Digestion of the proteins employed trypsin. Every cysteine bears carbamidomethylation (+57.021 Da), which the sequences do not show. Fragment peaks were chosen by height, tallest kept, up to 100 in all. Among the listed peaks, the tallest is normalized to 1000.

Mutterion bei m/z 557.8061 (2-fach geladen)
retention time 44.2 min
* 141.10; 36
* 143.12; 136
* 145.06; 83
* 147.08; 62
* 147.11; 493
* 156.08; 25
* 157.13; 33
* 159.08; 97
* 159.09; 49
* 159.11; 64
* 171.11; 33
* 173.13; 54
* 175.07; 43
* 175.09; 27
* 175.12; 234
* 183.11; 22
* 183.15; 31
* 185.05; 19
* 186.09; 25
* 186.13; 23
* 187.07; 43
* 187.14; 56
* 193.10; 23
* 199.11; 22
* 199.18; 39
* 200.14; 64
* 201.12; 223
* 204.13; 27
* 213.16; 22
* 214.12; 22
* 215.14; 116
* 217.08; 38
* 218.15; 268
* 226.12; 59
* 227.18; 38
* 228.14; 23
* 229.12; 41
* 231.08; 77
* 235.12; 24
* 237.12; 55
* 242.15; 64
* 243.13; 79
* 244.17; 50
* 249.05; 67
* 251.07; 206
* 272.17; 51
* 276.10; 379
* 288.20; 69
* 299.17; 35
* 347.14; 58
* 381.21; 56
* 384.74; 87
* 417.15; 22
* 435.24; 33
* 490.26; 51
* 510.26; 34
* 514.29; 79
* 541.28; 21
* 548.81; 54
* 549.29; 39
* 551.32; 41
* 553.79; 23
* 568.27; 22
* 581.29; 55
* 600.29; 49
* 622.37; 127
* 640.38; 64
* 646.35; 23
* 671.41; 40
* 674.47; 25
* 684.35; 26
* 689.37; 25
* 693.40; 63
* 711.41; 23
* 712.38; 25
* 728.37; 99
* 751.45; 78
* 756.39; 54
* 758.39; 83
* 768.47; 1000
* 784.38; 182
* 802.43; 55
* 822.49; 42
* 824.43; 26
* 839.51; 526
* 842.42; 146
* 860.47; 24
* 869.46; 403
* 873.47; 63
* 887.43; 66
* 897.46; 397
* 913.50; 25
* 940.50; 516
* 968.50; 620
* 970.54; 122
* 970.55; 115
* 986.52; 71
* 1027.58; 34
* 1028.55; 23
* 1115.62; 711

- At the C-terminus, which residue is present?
  It is lysine (K).

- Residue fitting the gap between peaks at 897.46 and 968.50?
  The separation is 71.04, consistent with alanine (A) at residue mass 71.04.

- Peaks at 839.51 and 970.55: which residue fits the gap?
  The difference is 131.04, which corresponds to methionine (M), residue mass 131.04.

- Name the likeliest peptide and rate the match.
  SGMAPRPSLAK
Estimated confidence: secure, 99%

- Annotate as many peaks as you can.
  y1 (147.11); y2 (218.15); y7 (768.47); y7²⁺ (384.74); y8 (839.51); y9 (970.55); y10 (1027.58); y10²⁺ (514.29); b2 (145.06); b3 (276.10); b4 (347.14); b6 (600.29); b8 (784.38); b9 (897.46); b10 (968.50); y2-H2O (200.14); y2-NH3 (201.12); y7-NH3 (751.45); y8-NH3 (822.49); a10 (940.50); parent-H2O²⁺ (548.81); parent-NH3²⁺ (549.29); int. PRPSLA (622.37)

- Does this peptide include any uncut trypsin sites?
  The peptide contains none.

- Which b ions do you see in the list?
  b2, b3, b4, b6, b8, b9 and b10.